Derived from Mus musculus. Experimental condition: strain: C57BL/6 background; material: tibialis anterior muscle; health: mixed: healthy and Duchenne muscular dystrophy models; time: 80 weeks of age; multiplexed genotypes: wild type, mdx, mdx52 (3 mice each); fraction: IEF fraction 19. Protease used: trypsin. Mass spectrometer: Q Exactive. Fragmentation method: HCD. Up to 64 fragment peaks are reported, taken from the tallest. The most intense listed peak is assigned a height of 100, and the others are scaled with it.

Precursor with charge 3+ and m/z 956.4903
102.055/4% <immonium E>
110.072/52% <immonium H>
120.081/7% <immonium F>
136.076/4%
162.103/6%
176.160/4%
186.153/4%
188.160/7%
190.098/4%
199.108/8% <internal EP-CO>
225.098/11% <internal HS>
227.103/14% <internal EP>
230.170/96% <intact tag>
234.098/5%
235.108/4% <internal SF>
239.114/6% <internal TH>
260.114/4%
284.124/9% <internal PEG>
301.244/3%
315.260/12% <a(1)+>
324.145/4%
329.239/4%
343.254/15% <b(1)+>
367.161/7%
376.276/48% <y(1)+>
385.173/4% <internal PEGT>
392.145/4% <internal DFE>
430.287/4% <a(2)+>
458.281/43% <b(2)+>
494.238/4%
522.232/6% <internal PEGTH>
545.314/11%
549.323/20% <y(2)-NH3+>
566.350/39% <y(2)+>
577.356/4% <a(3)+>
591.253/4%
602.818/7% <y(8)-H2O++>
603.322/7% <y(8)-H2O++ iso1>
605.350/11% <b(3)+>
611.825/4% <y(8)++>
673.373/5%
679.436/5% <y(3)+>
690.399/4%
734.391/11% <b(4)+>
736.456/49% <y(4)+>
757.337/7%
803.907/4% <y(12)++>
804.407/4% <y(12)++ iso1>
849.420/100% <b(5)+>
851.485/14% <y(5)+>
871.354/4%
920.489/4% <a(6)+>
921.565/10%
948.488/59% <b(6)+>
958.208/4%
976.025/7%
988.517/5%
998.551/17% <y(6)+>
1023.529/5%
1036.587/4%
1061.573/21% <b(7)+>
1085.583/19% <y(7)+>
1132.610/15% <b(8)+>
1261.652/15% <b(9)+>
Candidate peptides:
- [TMT6plex]-IDFEDVIAEPEGTHSFDGIW[Trp->Kynurenin]K[TMT6plex]	0.90
PTMs: a TMT 6/10/11-plex tag on the N-terminus, oxidation to kynurenine on W20 and a TMT 6/10/11-plex tag on K21; Calculated monoisotopic mass: 2866.4431 Da; Error: +2.1 ppm; Backbone bonds with an ion: 17 of 20; Source protein: Caveolin-1 (Cav1, P49817); Location: 66-86; Protein's organism: Mus musculus; Observed mass: 2866.449 Da